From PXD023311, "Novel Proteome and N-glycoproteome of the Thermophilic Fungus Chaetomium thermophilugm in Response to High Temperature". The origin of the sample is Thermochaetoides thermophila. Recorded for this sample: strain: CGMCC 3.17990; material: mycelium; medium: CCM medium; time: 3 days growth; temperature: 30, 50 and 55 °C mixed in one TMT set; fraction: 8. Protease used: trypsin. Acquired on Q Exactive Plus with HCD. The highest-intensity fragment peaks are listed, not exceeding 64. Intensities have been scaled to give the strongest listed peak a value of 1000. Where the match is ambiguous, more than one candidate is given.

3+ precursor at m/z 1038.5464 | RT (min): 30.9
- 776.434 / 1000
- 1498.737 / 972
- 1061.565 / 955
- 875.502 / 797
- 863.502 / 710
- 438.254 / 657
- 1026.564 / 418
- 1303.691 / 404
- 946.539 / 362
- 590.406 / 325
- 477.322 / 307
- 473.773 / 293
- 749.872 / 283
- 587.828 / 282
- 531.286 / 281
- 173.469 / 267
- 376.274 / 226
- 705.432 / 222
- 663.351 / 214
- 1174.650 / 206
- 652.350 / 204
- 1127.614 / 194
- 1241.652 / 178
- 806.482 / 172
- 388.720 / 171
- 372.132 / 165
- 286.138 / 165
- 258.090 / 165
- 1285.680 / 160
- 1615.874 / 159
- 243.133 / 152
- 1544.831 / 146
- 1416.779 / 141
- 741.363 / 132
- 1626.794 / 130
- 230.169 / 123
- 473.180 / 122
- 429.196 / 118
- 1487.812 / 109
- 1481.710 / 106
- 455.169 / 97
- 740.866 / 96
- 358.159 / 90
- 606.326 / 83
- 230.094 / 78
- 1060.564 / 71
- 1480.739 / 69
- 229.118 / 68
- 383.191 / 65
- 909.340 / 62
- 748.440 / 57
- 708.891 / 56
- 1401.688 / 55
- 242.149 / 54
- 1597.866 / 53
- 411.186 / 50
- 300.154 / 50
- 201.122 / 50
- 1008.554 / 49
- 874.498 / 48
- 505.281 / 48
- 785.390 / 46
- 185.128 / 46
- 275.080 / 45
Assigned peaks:
376.274  y1 +K(tmt)
477.322  y2 +T
590.406  y3 +I
705.432  y4 +D
806.482  y5 +T
863.502  y6 +G
1026.564  y7 +Y
1127.614  y8 +T
1241.652  y9 +N
1401.688  y10 +C(cam)
1498.737  y11 +P
749.872  y11^2
785.390  y12^2 +A
1626.794  y13 +G
505.281  b3 +(tmt)-STS
606.326  b4 +T
663.351  b5 +G
776.434  b6 +L
875.502  b7 +V
946.539  b8 +A
1061.565  b9 +D
1174.650  b10 +L
1303.691  b11 +E
1416.779  b12 +L
1487.812  b13 +A
1544.831  b14 +G
1615.874  b15 +A
1008.554  y7-H2O
1480.739  y11-H2O
1481.710  y11-NH3
740.866  y11-H2O^2
741.363  y11-NH3^2
1285.680  b11-H2O
1597.866  b15-H2O
748.440  a6
185.128  internal LA
201.122  internal DL-CO
229.118  internal DL
230.094  internal PC(cam)-CO
242.149  internal LAG
243.133  internal LE
258.090  internal PC(cam)
275.080  internal C(cam)N
286.138  internal VAD
300.154  internal ADL
358.159  internal DLE
372.132  internal PC(cam)N
429.196  internal ADLE
473.180  internal PC(cam)NT
230.169  intact tag
Top candidate: (tmt)-STSTGLVADLELAGAPC(cam)NTYGTDITK(tmt) (90%)
Formula: C128[13C]8H223N31[15N]2O47S | Intensity explained: 81% | Backbone bonds with an ion: 23 of 25 | Precursor neutral mass: 3112.617 Da | Order not shown by the fragments: S1-S3